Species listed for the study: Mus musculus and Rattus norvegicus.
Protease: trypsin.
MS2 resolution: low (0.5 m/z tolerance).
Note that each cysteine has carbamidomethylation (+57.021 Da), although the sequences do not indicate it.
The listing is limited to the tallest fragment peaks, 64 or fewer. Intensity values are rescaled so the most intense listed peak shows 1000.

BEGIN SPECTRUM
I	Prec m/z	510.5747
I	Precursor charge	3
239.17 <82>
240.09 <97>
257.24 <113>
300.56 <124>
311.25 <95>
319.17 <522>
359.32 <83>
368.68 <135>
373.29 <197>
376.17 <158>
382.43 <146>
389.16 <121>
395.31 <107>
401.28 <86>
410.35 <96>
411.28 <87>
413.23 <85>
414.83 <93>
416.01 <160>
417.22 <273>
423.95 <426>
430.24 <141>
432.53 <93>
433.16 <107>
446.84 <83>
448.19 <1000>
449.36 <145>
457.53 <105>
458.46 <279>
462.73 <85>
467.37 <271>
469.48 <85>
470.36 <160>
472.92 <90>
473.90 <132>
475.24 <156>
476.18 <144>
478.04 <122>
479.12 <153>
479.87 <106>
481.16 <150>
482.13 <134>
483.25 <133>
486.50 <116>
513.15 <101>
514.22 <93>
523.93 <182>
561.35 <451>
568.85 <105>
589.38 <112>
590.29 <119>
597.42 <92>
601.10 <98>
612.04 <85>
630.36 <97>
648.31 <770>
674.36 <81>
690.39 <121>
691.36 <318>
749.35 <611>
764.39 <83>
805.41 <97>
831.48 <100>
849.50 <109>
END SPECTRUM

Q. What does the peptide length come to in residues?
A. It has 13 residues.

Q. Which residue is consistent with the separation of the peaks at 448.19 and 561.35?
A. That is a gap of 113.16, so it matches leucine or isoleucine (L/I) (residue mass 113.08).

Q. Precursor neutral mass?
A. With 1.00728 as the proton mass, (m/z − 1.00728) × 3 = 1528.702 Da.

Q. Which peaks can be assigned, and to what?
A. y3 +SRG 319.17, y4 +E 448.19, y5 +L 561.35, y6 +S 648.31, y7 +T 749.35, y10^2+ +HSY 568.85, b2-NH3 240.09, b3-H2O 376.17, y4 iso1 449.36

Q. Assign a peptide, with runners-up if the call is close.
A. QQHHSYTSLESRG
Estimated confidence: very high, 99%
Also possible: nothing close

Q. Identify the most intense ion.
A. The ion observed at m/z 448.19 is y4. It represents the last 4 residues (ESRG), charge 1+.

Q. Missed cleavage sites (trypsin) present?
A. The sequence shows 1: after R12.